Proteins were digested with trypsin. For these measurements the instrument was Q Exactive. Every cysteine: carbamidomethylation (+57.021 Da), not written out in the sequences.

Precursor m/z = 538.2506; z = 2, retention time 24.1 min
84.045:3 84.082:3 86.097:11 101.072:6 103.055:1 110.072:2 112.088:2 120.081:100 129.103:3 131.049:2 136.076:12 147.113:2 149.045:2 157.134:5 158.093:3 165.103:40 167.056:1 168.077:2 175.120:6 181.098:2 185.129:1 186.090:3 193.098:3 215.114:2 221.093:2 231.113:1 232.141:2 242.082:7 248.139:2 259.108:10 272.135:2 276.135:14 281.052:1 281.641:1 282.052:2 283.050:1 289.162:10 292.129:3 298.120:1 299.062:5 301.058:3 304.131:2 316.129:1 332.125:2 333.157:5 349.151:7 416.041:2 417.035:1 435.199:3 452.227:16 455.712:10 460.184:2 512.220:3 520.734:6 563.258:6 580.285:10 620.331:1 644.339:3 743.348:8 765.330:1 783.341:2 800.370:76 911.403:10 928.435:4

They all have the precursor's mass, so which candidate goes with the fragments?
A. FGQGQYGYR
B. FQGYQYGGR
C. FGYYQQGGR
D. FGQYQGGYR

Choice B (FQGYQYGGR).

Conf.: 99%
Identified fragments:
84.045 Q-NH3 immonium
101.072 Q immonium
112.088 R-NH3 immonium
120.081 F immonium
136.076 Y immonium
158.093 y1-NH3
175.120 y1
193.098 internal-GY-CO
215.114 y2-NH3
221.093 internal-GY
232.141 y2
248.139 a2
259.108 b2-NH3
272.135 y3-NH3
276.135 b2
289.162 y3
292.129 internal-YQ
316.129 b3-NH3
333.157 b3
349.151 internal-QGY
435.199 y4-NH3
452.227 y4
563.258 y5-NH3
580.285 y5
743.348 y6
783.341 y7-NH3
800.370 y7
911.403 y8-NH3
928.435 y8